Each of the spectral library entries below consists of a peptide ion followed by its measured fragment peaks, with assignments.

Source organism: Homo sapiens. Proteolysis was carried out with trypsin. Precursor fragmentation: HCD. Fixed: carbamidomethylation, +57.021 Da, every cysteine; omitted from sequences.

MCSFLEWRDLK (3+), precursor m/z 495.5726
(101.071, 30)
(102.055, 62) "immonium E"
(104.053, 704) "immonium M"
(110.071, 59)
(120.081, 249) "immonium F"
(129.066, 29)
(129.102, 346) "y1-18"
(130.066, 25)
(130.086, 203) "y1-17"
(133.043, 106) "immonium C(cam)"
(136.076, 64)
(143.118, 33)
(147.113, 425) "y1"
(149.074, 405)
(157.061, 63)
(157.133, 151)
(159.091, 60) "immonium W"
(173.128, 26)
(175.090, 56)
(183.113, 53)
(183.149, 33)
(185.128, 49)
(187.144, 115)
(201.123, 923)
(203.102, 50)
(207.113, 282)
(215.139, 58)
(220.075, 69)
(229.118, 707)
(230.059, 31)
(231.097, 35)
(233.128, 76)
(233.164, 47)
(234.147, 42)
(235.108, 166)
(242.186, 82) "y2-18"
(243.133, 59)
(248.070, 103)
(258.145, 48)
(260.197, 578) "y2"
(261.124, 183)
(261.159, 45)
(264.084, 85) "a2"
(275.052, 88)
(276.155, 75)
(284.171, 29)
(288.101, 37)
(292.078, 155) "b2"
(325.183, 66)
(342.204, 42)
(348.193, 25) "internal-SFL"
(359.206, 67) "y5^2"
(374.208, 109)
(375.217, 34)
(377.128, 107) "internal-CSF-18"
(379.112, 33) "b3"
(381.721, 28)
(389.240, 133)
(395.138, 121) "internal-CSF"
(458.214, 94) "internal-WRD"
(475.253, 33)
(476.745, 24)
(480.275, 80) "y7^2"
(480.769, 30)
(503.250, 136)
(513.300, 24)
(521.263, 31)
(531.323, 43) "y4"
(547.739, 27)
(552.303, 73)
(553.805, 74) "y8^2"
(587.256, 57) "internal-EWRD"
(589.318, 52)
(597.319, 215) "y9^2"
(614.315, 25)
(626.852, 26)
(649.355, 999)
(651.352, 39)
(654.351, 26)
(668.329, 27) "y10-18^2"
(668.827, 47) "y10-17^2"
(677.334, 232) "y10^2"
(700.340, 94)
(717.405, 236) "y5"
(762.439, 190)
(783.377, 28)
(828.437, 48) "y6-18"
(829.429, 34) "y6-17"
(831.432, 24)
(846.447, 227) "y6"
(847.435, 150)
(862.456, 34)
(934.442, 218)
(959.530, 185) "y7"
(1047.518, 30)
(1084.522, 35)
(1094.473, 123)
(1106.610, 62) "y8"
(1107.599, 35)
(1193.626, 34) "y9"
Conf.: 99%